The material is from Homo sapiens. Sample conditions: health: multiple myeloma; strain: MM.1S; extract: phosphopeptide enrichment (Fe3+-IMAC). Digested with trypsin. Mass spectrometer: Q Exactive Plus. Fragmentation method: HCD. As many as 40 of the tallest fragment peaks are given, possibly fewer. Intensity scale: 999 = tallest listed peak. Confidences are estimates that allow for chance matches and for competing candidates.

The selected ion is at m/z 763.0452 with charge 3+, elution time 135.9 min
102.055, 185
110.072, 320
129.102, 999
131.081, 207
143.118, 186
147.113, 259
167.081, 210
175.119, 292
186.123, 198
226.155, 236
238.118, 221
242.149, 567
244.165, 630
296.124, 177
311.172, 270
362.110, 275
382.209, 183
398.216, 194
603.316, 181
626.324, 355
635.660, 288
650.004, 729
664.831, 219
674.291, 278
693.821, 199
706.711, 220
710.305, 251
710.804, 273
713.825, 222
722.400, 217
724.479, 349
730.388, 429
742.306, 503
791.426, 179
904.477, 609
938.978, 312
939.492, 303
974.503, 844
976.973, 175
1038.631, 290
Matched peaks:
147.113 y1 +K
244.165 y2 +P
1038.631 y10
791.426 y15^2+
904.477 y17^2+ +PE
242.149 b3 +AGL
129.102 y1-18
226.155 y2-18
938.978 y18-98^2+
974.503 y19-98^2+
382.209 b5-98
730.388 precursor-98^3+
102.055 Imm-E
Proposed peptide: AGLAS[Phospho]PEEEDAVGKEPLKAAPK
Certainty: 0.90
Competing matches: none close
PTMs: phosphorylation on S5
Calculated monoisotopic mass: 2286.1145 Da
Precursor mass error: -0.3 ppm
Bonds covered: 6 of 21
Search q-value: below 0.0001
Neutral mass: 2286.114 Da
Order taken from the database: A1-L3, A4-S5, P6-E7, E8-V12, G13-A20